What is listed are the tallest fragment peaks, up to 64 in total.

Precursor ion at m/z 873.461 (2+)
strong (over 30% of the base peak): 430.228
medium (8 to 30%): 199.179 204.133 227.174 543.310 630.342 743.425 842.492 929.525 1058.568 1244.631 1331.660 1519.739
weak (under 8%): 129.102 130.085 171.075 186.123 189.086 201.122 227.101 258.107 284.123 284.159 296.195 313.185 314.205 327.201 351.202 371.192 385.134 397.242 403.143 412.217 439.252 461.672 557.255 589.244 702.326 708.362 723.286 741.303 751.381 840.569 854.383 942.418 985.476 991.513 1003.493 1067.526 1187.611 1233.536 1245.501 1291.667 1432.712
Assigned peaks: y1-18 at 129.102; y1-17 at 130.085; int ST-18 at 171.075; y2-18 at 186.123; int ST at 189.086; a2 at 199.179; int LS at 201.122; y2 at 204.133; int PE at 227.101; b2 at 227.174; int PEG at 284.123; b3-18 at 296.195; b3 at 314.205; b4-18 at 397.242; int SGEE at 403.143; y4-18 at 412.217; y4 at 430.228; y5 at 543.310; y6 at 630.342; y7 at 743.425; y8 at 842.492; y9 at 929.525; b10-18 at 985.476; b10 at 1003.493; y10 at 1058.568; y11 at 1187.611; y12 at 1244.631; y13 at 1331.660; y14 at 1432.712; y15 at 1519.739
Best match: ILSTSGEESVISLPEGK, probability 0.99
PTMs: none
Elemental formula: C75H128N18O29
Theoretical neutral mass: 1744.9095 Da
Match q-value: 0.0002
Stretches of unproven order: P14-E15, G16-K17

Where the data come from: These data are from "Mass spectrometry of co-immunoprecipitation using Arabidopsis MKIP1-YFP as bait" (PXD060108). The material is from Arabidopsis thaliana. Sample details: strain: Col-0; extract: anti-YFP co-immunoprecipitate. Peptides were produced with trypsin as the protease. The experiment used Q Exactive as its mass spectrometer. Note that fragments of known charge are reported as if singly charged.